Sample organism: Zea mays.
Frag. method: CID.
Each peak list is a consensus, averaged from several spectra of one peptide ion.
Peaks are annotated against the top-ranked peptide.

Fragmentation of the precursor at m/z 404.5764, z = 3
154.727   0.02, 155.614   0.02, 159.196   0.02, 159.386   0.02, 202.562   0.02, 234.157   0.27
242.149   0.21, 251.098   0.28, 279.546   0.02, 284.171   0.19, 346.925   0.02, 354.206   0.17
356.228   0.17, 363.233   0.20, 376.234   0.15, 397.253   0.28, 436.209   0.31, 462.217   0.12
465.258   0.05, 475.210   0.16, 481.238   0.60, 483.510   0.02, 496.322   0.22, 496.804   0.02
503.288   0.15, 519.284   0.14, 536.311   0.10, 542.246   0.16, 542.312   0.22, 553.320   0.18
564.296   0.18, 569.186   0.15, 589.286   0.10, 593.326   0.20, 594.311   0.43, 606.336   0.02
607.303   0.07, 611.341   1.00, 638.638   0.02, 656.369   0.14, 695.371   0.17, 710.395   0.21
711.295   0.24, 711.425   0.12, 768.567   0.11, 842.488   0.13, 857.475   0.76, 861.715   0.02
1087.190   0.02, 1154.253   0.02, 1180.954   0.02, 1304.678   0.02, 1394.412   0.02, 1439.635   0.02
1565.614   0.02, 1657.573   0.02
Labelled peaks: 284.171 -> y2, 397.253 -> y3, 496.322 -> y4, 611.341 -> y5, 710.395 -> y6, 857.475 -> y7, 593.326 -> y5-H2O, 594.311 -> y5-NH3
Proposed sequence: LLQFVDVIHK
Probability: 99%
PTMs: none; Formula: C58H94N14O14; Explained intensity: 38%; Bonds covered: 6 of 9